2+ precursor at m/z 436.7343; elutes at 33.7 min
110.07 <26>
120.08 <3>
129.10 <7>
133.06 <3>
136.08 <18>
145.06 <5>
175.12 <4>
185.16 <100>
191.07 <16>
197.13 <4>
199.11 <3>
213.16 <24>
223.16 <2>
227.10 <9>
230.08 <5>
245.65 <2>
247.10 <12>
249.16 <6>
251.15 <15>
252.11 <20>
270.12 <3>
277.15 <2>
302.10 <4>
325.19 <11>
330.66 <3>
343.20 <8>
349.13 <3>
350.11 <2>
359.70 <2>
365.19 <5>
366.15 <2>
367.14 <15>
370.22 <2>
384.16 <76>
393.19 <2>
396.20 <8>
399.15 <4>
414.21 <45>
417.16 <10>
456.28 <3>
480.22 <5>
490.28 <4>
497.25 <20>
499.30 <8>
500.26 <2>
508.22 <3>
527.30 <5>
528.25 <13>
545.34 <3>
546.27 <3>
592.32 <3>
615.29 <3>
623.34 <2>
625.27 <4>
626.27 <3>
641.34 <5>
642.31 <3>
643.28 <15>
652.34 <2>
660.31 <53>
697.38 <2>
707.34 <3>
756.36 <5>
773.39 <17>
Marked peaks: 110.07 is immonium H; 133.06 is y1; 136.08 is immonium Y; 185.16 is a2; 213.16 is b2; 223.16 is int LH-CO; 230.08 is y2-NH3; 247.10 is y2; 249.16 is int LY-CO; 251.15 is int LH; 252.11 is int HN; 277.15 is int LY; 330.66 is y5 2+; 365.19 is int LHN; 366.15 is y3-H2O; 367.14 is y3-NH3; 384.16 is y3; 414.21 is int YLH; 480.22 is y4-NH3; 497.25 is y4; 527.30 is int LYLH; 528.25 is int YLHN; 643.28 is y5-NH3; 660.31 is y5; 756.36 is y6-NH3; 773.39 is y6
Top candidate: VLYLHNN
Match confidence: 0.99
Next best: none found
Elemental formula: C40H61N11O11
Calculated mass: 871.4552 Da
Intensity explained: 75%
Bond coverage: 6 of 6
Measured neutral mass: 871.454 Da

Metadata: The sample comes from Homo sapiens. The fragments were produced by HCD.